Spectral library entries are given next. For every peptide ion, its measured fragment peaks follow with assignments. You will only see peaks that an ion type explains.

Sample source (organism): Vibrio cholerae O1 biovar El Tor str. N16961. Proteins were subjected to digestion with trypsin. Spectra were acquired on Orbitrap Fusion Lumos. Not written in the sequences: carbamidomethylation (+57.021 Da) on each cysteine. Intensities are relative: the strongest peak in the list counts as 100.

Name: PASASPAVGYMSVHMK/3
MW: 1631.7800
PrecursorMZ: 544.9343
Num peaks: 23
104.053 76 imm(M)
110.072 16 imm(H)
129.103 23 y_1-H2O+
130.087 9 y_1-NH3+
136.076 100 imm(Y)
141.103 16 a_2+
147.113 19 y_1+
169.097 15 b_2+
256.130 21 b_3+
396.189 30 b_5-H2O+
414.199 35 b_5+
415.211 39 y_3+
455.207 9 int MSVH
514.279 9 y_4+
564.280 20 b_7-H2O+
582.289 62 b_7+
601.314 47 y_5+
610.304 15 y_11++
732.354 56 y_6+
738.378 22 b_9+
895.419 22 y_7+
952.438 94 y_8+
1051.512 16 y_9+
Confidence in the match: 99%

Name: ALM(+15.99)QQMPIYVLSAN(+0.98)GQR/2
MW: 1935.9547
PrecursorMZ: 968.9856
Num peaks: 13
136.075 10 imm(Y)
175.120 37 y_1+
332.161 12 b_3+
360.198 56 y_3+
404.159 16 int M(+15.99)QQ
475.223 11 y_4+
633.299 13 y_6+
746.381 19 y_7+
845.441 14 y_8+
960.480 11 p-NH3++
1008.522 16 y_9+
1218.651 100 y_11+
1349.672 24 y_12+
Confidence in the match: 98%

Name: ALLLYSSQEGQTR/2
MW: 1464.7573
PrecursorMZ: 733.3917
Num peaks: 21
101.071 10 imm(Q)
136.076 22 imm(Y)
157.134 27 a_2+
175.119 19 y_1+
185.129 55 b_2+
199.181 16 int LL-CO
227.177 14 int LL
249.160 9 int LY-CO
258.110 17 int QE
277.155 7 int LY
298.212 66 b_3+
411.297 5 b_4+
461.252 15 y_4+
590.287 9 y_5+
718.345 9 y_6+
805.380 26 y_7+
892.411 80 y_8+
1037.472 7 y_9-H2O+
1055.476 100 y_9+
1168.561 41 y_10+
1281.632 9 y_11+
Confidence in the match: 90%